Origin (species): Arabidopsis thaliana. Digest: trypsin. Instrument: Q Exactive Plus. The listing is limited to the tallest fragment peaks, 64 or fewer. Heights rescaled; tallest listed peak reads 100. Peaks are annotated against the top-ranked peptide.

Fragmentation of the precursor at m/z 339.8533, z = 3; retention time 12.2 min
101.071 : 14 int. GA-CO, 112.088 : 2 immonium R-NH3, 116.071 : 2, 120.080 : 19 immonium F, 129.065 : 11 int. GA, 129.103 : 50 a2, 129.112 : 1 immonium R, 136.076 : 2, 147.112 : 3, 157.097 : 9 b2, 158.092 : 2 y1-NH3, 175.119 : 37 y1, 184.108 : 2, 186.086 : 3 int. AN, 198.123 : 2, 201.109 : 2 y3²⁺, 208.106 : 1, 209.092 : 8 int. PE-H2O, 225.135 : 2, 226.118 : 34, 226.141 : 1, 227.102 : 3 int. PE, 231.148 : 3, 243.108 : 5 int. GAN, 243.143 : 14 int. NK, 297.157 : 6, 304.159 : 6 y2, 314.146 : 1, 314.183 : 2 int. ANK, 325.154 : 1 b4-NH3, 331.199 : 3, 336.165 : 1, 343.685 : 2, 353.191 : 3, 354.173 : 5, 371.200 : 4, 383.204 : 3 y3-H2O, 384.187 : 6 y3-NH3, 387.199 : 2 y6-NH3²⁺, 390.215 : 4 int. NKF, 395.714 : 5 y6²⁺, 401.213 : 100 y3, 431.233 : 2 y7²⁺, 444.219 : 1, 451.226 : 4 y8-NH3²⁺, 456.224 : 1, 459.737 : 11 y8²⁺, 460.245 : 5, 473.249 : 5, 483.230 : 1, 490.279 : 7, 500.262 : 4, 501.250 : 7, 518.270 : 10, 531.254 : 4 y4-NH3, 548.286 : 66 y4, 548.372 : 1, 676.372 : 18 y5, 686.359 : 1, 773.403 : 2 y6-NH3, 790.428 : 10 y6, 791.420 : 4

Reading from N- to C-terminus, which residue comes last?
Arginine, R.

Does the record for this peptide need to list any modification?
No, there is none to report.

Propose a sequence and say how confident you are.
VGANKFPER (prob. 0.99)

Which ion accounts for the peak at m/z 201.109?
That peak, m/z 201.109, is y3²⁺: the last 3 residues (PER), charge 2+.

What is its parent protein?
Aquaporin PIP1-1 (PIP1-1, P61837), residues 10 to 18 (shared; other genes: 7).

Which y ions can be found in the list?
y1, y2, y3, y4, y5, y6, y7 and y8.

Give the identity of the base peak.
You are looking at y3 at m/z 401.213, which corresponds to the last 3 residues (PER), charge 1+.